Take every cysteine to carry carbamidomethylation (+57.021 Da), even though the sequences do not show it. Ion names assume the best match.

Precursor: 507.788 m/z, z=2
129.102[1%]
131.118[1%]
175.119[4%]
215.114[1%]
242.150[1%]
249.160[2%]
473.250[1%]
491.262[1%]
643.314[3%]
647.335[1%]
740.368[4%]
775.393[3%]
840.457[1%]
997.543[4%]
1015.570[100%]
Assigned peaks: y1 = 175.119, b7 = 840.457
Best match: RVNELVER (60%)

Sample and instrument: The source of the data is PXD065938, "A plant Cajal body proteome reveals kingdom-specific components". The sample is from Nicotiana benthamiana. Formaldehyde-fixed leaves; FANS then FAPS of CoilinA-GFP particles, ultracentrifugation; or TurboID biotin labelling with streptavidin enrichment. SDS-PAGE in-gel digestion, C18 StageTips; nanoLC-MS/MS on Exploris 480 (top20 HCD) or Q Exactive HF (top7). Sample details: material: leaf nuclear fractions and isolated Cajal bodies; extract: fluorescence-activated sorted nuclei and particles, crosslink reversed; method: label-free, Orbitrap Exploris 480, top20 HCD; pooled peak list. The protease used was trypsin. Multiply charged fragments may be listed at their singly charged m/z, since the data were charge-deconvoluted.